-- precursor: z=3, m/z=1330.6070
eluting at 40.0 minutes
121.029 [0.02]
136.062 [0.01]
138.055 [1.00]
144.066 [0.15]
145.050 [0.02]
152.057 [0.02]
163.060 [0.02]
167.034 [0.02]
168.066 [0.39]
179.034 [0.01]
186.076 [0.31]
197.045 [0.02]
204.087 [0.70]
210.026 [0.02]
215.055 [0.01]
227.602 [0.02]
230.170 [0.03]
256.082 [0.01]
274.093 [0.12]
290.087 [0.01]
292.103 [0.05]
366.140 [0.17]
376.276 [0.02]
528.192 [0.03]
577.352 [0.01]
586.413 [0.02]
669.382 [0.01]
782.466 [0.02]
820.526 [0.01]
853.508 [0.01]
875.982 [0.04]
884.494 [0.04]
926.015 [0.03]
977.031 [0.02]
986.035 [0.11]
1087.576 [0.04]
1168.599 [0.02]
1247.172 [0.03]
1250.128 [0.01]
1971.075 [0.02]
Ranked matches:
1) [+229.1629]-YLYLASNHSNK[+229.1629] with an N-glycan of about 2222 Da, composition not settled - 90%
Labelled peaks: 138.055 -> ox HexNAc fragment, 144.066 -> ox HexNAc fragment, 168.066 -> ox HexNAc-2H2O, 186.076 -> ox HexNAc-H2O, 204.087 -> ox HexNAc, 230.170 -> cleaved tag, 274.093 -> ox NeuAc-H2O, 292.103 -> ox NeuAc, 366.140 -> ox HexHexNAc, 376.276 -> y1, 528.192 -> ox Hex2HexNAc, 577.352 -> y3, 669.382 -> b3, 782.466 -> b4, 853.508 -> b5, 884.494 -> Y0 2+, 986.035 -> Y1 2+, 1087.576 -> Y2 2+, 1168.599 -> Y3 2+, 1971.075 -> Y1

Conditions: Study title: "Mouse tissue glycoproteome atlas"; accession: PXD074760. The sample was taken from Mus musculus. Sample details: strain: C57BL/6N; material: small intestine; extract: glycopeptide enriched (ZIC-HILIC); sex: 5 male and 5 female mice plus pooled reference in one TMT set. The digesting enzyme was trypsin. Instrument = Orbitrap Exploris 240; fragmentation = HCD.